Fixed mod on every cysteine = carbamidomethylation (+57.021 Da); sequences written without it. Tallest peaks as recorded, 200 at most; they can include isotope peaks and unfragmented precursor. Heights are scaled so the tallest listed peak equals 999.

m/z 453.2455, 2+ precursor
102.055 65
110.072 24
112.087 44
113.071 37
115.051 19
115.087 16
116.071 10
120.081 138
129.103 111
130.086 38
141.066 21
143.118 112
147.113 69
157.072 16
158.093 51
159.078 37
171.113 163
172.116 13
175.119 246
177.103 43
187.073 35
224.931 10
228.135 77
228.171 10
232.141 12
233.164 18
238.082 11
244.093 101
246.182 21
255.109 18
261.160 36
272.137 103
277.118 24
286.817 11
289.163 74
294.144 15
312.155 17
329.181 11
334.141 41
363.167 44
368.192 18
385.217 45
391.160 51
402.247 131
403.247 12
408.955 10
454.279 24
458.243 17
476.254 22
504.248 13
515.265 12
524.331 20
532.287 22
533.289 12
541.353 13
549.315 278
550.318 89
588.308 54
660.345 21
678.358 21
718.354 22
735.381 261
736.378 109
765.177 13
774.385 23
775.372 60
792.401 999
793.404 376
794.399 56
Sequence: IGGEFLNR
Confidence: 99%
Molecular formula: C40H64N12O12
Calculated mass: 904.4767 Da
Error: -0.2 ppm
Matched intensity: 84%
Bond coverage: 7 of 7
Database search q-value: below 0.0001
Species: Neurospora crassa
Observed mass: 904.476 Da
Residues whose order the peaks leave open: none
Interpreted peaks: 175.119 = y1, 289.163 = y2, 402.247 = y3, 549.315 = y4, 678.358 = y5, 735.381 = y6, 368.192 = y6++, 792.401 = y7, 171.113 = b2, 228.135 = b3, 504.248 = b5, 158.093 = y1-NH3, 272.137 = y2-NH3, 385.217 = y3-NH3, 532.287 = y4-NH3, 660.345 = y5-H2O, 718.354 = y6-NH3, 774.385 = y7-H2O, 775.372 = y7-NH3, 143.118 = a2, 476.254 = a5, 115.051 = internal-GG, 159.078 = internal-GE-CO, 187.073 = internal-GE, 233.164 = internal-FL-CO, 244.093 = internal-GGE, 261.160 = internal-FL, 277.118 = internal-EF, 334.141 = internal-GEF, 391.160 = internal-GGEF, 102.055 = imm(E), 112.087 = imm(R-NH3), 120.081 = imm(F), 172.116 = b2 isotope, 403.247 = y3 isotope, 533.289 = y4-NH3 isotope, 550.318 = y4 isotope, 736.378 = y6 isotope, 793.404 = y7 isotope

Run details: Derived from Neurospora crassa. Recorded for this sample: strain: FGSC 2489; genotype: wild type; medium: Vogel's salts, pre-grown on 2% sucrose; treatment: D-xylose; dose: 2 mM; time: 2 minute. Digested with trypsin. Mass spectrometer: Q Exactive.